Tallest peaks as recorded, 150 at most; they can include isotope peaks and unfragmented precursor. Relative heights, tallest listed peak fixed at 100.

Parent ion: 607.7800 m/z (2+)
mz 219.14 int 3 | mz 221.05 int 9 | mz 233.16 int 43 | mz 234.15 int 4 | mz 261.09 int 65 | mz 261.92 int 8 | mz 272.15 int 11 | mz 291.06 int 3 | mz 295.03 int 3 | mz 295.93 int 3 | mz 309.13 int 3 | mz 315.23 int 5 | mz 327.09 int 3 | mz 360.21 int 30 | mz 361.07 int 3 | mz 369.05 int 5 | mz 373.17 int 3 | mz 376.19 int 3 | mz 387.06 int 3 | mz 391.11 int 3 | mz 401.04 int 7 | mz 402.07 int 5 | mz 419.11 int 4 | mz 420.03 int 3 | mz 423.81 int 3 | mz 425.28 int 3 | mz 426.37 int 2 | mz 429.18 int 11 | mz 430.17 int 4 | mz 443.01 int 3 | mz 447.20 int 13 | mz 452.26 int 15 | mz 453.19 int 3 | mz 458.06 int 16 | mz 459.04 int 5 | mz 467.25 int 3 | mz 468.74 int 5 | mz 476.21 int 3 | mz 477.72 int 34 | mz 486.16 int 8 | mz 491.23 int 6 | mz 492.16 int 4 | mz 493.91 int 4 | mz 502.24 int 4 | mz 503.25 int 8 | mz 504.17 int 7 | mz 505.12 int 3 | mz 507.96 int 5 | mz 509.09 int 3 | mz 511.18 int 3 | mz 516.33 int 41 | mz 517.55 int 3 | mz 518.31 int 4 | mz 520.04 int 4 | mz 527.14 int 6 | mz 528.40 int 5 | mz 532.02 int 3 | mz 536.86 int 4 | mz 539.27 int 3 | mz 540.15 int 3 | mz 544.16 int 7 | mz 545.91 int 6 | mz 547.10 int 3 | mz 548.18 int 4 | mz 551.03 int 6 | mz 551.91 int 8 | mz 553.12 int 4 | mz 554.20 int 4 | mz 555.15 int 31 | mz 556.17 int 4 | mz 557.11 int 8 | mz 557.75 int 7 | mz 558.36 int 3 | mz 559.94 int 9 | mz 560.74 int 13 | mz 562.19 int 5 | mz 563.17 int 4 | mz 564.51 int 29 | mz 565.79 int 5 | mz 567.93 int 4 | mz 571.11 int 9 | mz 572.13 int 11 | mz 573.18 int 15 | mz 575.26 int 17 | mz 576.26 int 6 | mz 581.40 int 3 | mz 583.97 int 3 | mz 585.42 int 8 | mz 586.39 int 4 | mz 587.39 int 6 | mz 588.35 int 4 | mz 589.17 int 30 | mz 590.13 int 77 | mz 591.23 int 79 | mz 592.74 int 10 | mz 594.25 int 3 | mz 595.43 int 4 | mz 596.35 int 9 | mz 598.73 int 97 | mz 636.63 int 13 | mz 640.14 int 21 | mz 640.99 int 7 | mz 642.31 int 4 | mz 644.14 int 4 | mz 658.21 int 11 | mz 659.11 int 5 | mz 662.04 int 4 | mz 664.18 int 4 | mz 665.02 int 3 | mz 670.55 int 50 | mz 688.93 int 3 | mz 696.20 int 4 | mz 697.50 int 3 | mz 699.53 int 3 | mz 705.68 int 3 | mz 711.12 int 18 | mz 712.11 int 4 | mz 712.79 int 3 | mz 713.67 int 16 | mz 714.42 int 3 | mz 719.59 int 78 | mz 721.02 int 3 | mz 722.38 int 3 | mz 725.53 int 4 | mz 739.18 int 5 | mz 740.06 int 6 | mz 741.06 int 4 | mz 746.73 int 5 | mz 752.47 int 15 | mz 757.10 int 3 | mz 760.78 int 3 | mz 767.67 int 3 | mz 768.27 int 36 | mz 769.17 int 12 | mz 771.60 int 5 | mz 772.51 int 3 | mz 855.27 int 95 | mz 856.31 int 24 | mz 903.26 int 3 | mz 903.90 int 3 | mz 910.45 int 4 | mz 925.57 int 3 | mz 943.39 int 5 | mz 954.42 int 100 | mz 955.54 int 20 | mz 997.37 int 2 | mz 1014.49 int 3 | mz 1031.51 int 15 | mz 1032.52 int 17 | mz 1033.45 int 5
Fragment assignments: 233.16 -> a_2 | 261.09 -> b_2 | 360.21 -> b_3 | 361.07 -> b_3 13C | 376.19 -> y_4 | 429.18 -> b_4-H2O | 430.17 -> b_4-H2O 13C | 447.20 -> b_4 | 476.21 -> a_5 | 477.72 -> y_10++ | 491.23 -> y_5 | 575.26 -> b_6 | 576.26 -> b_6 13C | 598.73 -> parent-H2O++ | 640.14 -> y_6 | 640.99 -> y_6 13C | 711.12 -> y_7 | 712.11 -> y_7 13C | 768.27 -> y_8 | 769.17 -> y_8 13C | 855.27 -> y_9 | 856.31 -> y_9 13C | 954.42 -> y_10 | 955.54 -> y_10 13C | 997.37 -> b_10
Possible peptides:
1) LFVSGAC[Methylthio]DASAK | 99%
Elemental formula: C51H83N13O17S2
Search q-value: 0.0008
Protein match: Guanine nucleotide-binding protein G(I)/G(S)/G(T) subunit beta-1 (GNB1, P62873)
Protein's organism: Homo sapiens
Precursor neutral mass: 1213.545 Da
Order not fixed by the main ion series: L1-F2, A9-S10, A11-K12

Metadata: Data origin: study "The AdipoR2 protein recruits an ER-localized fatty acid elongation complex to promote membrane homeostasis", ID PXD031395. The study's record names Caenorhabditis elegans and Homo sapiens. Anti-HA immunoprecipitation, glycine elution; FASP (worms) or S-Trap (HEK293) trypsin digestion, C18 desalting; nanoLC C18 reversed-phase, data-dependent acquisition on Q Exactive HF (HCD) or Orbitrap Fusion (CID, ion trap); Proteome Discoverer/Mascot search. Recorded for this sample: material: whole worms; genotype: HA::PAQR-2 (endogenous tag); extract: anti-HA immunoprecipitate; method: Orbitrap Fusion, CID ion trap. The peptides come from proteins digested with trypsin. Frag. method: CID. MS2 resolution: low (0.5 m/z tolerance).